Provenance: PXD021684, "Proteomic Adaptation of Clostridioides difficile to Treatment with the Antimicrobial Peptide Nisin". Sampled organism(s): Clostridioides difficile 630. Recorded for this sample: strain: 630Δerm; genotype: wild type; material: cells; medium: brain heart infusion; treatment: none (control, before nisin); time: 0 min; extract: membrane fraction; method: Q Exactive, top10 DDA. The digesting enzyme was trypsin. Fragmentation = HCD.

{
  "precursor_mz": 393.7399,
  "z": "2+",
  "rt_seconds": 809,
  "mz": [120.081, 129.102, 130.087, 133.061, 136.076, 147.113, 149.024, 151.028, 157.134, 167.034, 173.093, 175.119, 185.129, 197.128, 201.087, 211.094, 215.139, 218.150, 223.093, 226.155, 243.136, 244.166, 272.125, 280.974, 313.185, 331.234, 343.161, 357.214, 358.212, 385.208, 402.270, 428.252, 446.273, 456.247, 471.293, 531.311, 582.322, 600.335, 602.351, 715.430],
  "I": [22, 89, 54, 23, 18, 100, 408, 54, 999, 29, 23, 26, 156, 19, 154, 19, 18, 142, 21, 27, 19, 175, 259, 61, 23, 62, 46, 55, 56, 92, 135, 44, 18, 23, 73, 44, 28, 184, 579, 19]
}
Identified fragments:
147.113 y1 +K
218.150 y2 +A
331.234 y3 +L
402.270 y4 +A
531.311 y5 +E
602.351 y6 +A
715.430 y7 +I
185.129 b2 +AI
385.208 b4 +AE
456.247 b5 +A
129.102 y1-H2O
130.087 y1-NH3
157.134 a2
357.214 a4
428.252 a5
173.093 int(AE-CO)
201.087 int(AE)
272.125 int(AEA)
Candidate: AIAEALAK [0.99]
Calculated monoisotopic mass: 785.4647 Da
Explained intensity: 69%
Bonds covered: 7 of 7
From protein: Na+/H+ antiporter NhaC-like (CD630_16550, Q186K9)
Taxon: Clostridioides difficile